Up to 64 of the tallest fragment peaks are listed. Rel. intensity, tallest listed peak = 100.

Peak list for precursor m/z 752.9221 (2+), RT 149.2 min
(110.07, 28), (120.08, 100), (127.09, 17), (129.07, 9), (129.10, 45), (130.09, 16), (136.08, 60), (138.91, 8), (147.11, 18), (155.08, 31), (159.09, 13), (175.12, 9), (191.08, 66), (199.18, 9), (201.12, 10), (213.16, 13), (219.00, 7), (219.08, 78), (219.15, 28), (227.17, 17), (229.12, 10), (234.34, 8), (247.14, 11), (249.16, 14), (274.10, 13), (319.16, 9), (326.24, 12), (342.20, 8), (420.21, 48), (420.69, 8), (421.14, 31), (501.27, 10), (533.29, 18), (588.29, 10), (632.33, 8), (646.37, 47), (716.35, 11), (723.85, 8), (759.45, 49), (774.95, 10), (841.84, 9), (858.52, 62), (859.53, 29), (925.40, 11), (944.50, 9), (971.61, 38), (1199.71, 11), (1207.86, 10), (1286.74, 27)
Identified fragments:
147.11 y1
319.16 y3
420.21 y4
533.29 y5
646.37 y6
759.45 y7
858.52 y8
971.61 y9
1199.71 y11
1286.74 y12
219.08 b2
421.14 b4
129.10 y1-H2O
130.09 y1-NH3
155.08 b2-CH4SO
191.08 a2
199.18 internal LL-CO
201.12 internal DL-CO
213.16 internal LV
227.17 internal LL
229.12 internal DL
274.10 internal ASD
342.20 internal DLL
Proposed sequence: M[Oxidation]ASDLLVLLLTGDK, probability 90%
Calculated monoisotopic mass: 1503.8218 Da; Share of listed intensity explained: 59%; Bonds covered: 11 of 13; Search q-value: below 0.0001; Protein match: Rap1 GTPase-GDP dissociation stimulator 1 (MEDL_2436, A0A8S3PTK3); Protein positions: 344-357; Organism: Mytilus edulis; Observed mass: 1503.830 Da

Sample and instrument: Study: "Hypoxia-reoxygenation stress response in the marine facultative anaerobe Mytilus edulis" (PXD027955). Organism of origin: Mytilus edulis. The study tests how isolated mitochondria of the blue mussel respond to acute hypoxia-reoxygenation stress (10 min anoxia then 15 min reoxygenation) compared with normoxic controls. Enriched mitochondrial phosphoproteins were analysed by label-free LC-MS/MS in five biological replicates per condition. Conditions of this sample: material: digestive gland mitochondria; extract: phosphoprotein enrichment; treatment: normoxic control. Proteins were subjected to digestion with trypsin. Measured on Q Exactive.